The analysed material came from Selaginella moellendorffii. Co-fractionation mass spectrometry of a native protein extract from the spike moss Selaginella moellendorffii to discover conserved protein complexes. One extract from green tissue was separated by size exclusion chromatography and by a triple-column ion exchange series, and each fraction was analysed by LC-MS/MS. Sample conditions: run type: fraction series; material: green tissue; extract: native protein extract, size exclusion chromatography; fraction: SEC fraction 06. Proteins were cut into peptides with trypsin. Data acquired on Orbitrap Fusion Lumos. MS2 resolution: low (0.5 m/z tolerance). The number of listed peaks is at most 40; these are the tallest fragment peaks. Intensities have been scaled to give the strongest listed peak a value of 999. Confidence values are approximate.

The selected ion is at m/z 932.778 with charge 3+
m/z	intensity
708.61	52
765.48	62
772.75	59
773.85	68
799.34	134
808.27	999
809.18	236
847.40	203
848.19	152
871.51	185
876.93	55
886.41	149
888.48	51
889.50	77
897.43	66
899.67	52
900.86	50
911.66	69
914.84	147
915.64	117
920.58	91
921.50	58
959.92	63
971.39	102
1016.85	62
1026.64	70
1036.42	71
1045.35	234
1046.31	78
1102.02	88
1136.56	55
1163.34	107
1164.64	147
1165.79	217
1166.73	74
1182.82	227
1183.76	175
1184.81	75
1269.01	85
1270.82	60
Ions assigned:
808.27	y(15) 2+
847.40	y(8)-NH3
886.41	y(17) 2+
1026.64	b(10)
1045.35	y(20) 2+ or b(21) 2+
1102.02	y(21) 2+
1164.64	b(12)-H2O
Best hit: GTYDSAIGNFGVPQYGGTM[+15.9949]VGTVTYPK - 0.60; none of these - 0.40